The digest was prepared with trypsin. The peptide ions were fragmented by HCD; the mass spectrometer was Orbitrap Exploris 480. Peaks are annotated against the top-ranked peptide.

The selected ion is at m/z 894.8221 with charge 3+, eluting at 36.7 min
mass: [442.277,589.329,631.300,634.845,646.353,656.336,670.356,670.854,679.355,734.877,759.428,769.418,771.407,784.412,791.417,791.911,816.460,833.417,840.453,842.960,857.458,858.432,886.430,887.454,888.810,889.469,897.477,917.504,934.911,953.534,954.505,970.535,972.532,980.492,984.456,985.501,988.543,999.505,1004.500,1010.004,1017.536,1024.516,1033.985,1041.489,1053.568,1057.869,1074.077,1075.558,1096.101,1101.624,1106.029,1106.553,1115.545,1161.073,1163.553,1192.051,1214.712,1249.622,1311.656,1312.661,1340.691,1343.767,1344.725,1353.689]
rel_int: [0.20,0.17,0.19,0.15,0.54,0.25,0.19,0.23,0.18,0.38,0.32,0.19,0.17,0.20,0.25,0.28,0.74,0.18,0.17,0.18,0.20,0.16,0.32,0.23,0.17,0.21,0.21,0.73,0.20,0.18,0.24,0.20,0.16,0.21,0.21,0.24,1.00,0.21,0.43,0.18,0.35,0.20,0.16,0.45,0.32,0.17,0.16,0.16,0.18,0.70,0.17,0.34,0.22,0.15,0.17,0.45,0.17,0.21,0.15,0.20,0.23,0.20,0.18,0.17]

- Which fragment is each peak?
  m/z 442.277: y4-H2O
m/z 589.329: y5
m/z 646.353: y6
m/z 656.336: b6
m/z 670.854: b13 2+
m/z 734.877: b14 2+
m/z 759.428: y7
m/z 791.417: b15 2+
m/z 816.460: y8
m/z 888.810: precursor-H2O 3+
m/z 897.477: b8
m/z 917.504: y9
m/z 954.505: b9
m/z 970.535: y10-H2O
m/z 988.543: y10
m/z 1053.568: b10
m/z 1101.624: y11
m/z 1214.712: y12
m/z 1340.691: b13

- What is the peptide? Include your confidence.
  IRDAAEQLGVSEAQLLATGLGESVVR, probability 0.99
Looks chimeric with: AVSAGAQAIALGDADVVVVGGMESMSNAPYISHTMR, charge 4, m/z 894.69; its peaks: y5 631.300, b9 769.418, b10 840.453, y8 1004.500, b15 1311.656